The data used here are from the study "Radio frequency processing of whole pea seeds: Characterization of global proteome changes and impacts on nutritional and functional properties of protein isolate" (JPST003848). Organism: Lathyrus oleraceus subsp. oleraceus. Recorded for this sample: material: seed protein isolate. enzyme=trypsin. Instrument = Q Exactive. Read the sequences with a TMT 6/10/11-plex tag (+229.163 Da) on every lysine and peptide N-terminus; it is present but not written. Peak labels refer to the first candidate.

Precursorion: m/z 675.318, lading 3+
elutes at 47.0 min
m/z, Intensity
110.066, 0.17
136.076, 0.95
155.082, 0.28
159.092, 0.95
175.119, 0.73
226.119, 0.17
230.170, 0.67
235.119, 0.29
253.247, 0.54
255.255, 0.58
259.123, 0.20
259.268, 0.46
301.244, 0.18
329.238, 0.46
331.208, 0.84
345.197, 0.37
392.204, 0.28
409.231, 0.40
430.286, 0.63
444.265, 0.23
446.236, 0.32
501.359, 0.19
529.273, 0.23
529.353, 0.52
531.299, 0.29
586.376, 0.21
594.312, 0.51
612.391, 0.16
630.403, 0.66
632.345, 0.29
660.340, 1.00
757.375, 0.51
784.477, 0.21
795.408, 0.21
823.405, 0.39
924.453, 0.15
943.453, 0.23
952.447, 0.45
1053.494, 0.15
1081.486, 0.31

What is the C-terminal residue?
Arginine, symbol R.

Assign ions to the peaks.
y1 +R (175.119); y3 +PH (409.231); y5 +GQ (594.312); y6 +Y (757.375); y7 +W (943.453); b1 +D (345.197); b2 +V (444.265); b3 +S (531.299); b4 +E (660.340); b5 +Y (823.405); b6 +E (952.447); b7 +E (1081.486); y3-NH3 (392.204); a4 (632.345); a5 (795.408); a6 (924.453); a7 (1053.494); internal QP (226.119); internal PH (235.119); immonium Y (136.076); immonium W (159.092); tag ion (230.170)

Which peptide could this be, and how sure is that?
DVSEYEEWYGQPHR, firm
Looks chimeric with: VTVTPGATDDQIM(ox)DGVR [z=3] - y3 (331.208); b2 (430.286); y4 (446.236); b3 (529.353); b4 (630.403); b6 (784.477)